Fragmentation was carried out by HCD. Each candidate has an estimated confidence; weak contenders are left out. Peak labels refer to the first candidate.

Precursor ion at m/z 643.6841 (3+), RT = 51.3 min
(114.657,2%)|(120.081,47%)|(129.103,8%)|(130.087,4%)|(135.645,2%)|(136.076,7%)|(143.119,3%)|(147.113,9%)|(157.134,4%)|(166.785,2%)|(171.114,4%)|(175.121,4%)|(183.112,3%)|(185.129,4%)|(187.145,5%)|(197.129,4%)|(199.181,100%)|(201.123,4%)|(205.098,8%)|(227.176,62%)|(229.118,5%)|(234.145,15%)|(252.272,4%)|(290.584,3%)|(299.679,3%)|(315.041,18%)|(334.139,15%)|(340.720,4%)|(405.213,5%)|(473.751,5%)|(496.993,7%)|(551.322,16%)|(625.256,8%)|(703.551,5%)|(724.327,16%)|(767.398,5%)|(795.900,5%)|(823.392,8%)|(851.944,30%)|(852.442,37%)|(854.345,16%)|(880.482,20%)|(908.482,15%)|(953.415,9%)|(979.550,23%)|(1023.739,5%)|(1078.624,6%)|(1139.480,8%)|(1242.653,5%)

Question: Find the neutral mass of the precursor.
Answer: In daltons, 1928.030, from (m/z − 1.00728) × 3.

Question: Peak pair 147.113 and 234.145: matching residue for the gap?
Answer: It works out to 87.032, which fits serine (S) (residue mass 87.032).

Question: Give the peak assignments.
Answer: imm(F) = 120.08; y1-H2O = 129.10; y1-NH3 = 130.09; internal GL-CO = 143.12; y1 = 147.11; internal GL = 171.11; internal LS-H2O = 183.11; a2 = 199.18; internal LS = 201.12; internal FG = 205.10; b2 = 227.18; internal LD = 229.12; y2 = 234.15; internal FGLS = 405.21; y5 = 551.32; y7 = 767.40; y16++ = 851.94; y16++ isotope = 852.44; y8 = 880.48; y17++ = 908.48; y9 = 979.55; y10 = 1078.62

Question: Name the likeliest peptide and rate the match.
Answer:
1) ILLDSN(deam)GHVVLTDFGLSK, almost certain, 99%

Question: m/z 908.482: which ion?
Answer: m/z 908.482, ion y17++, the last 17 residues (LLDSNGHVVLTDFGLSK), charge 2+.

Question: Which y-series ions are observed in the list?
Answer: y1, y2, y5, y7, y8, y9, y10, y16 and y17.

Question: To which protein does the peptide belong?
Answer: Ribosomal protein S6 kinase alpha-5 (RPS6KA5, O75582), residues 183 to 200.